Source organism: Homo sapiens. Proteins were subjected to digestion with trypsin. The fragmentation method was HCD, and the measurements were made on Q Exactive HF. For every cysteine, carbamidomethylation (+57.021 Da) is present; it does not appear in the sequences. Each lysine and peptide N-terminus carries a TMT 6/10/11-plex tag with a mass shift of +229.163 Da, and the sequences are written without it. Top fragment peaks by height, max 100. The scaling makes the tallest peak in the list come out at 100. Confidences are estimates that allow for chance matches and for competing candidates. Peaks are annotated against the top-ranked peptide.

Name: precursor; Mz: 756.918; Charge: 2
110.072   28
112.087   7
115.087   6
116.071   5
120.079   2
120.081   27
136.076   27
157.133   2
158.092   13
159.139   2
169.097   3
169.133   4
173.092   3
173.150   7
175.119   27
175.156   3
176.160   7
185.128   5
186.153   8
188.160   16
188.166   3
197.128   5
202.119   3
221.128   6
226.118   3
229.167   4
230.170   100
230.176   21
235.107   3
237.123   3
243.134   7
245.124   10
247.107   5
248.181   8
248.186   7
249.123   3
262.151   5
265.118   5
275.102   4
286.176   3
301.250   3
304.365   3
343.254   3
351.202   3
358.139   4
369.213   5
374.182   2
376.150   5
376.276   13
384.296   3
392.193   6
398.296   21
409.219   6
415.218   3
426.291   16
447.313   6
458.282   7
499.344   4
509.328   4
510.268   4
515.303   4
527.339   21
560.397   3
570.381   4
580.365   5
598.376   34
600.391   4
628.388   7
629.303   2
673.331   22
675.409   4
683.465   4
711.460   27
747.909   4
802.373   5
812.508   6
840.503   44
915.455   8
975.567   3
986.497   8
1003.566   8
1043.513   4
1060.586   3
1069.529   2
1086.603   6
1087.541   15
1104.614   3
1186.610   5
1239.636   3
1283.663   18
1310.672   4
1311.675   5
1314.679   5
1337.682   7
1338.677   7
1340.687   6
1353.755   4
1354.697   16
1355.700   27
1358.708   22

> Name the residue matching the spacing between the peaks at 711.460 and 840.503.
Gap 129.043: glutamate (E), residue mass 129.043.

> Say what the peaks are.
175.119 = y1 +R, 262.151 = y2 +S, 409.219 = y3 +F, 510.268 = y4 +T, 673.331 = y5 +Y, 802.373 = y6 +E, 915.455 = y7 +L, 986.497 = y8 +A, 1087.541 = y9 +T, 1186.610 = y10 +V, 426.291 = b2 +PV, 527.339 = b3 +T, 598.376 = b4 +A, 711.460 = b5 +L, 840.503 = b6 +E, 1003.566 = b7 +Y, 1104.614 = b8 +T, 158.092 = y1-NH3, 245.124 = y2-NH3, 392.193 = y3-NH3, 1069.529 = y9-H2O, 509.328 = b3-H2O, 580.365 = b4-H2O, 1086.603 = b8-H2O, 398.296 = a2, 499.344 = a3, 570.381 = a4, 683.465 = a5, 812.508 = a6, 975.567 = a7, 747.909 = precursor-H2O^2, 157.133 = int(AL-CO), 173.092 = int(TA), 185.128 = int(AL), 221.128 = int(TF-CO), 235.107 = int(FS), 237.123 = int(YT-CO), 243.134 = int(LE), 247.107 = int(YT-H2O), 249.123 = int(TF), 265.118 = int(YT), 286.176 = int(TAL), 415.218 = int(TALE), 112.087 = immonium R-NH3, 120.081 = immonium F, 136.076 = immonium Y, 230.170 = whole tag

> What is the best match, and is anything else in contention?
PVTALEYTFSR
Assignment confidence: 99%
Alternatives: n/a

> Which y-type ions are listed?
y1, y2, y3, y4, y5, y6, y7, y8, y9 and y10.

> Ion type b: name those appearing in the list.
b2, b3, b4, b5, b6, b7 and b8.

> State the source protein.
Sodium/potassium-transporting ATPase subunit beta-3 (ATP1B3, P54709), residues 87 to 97.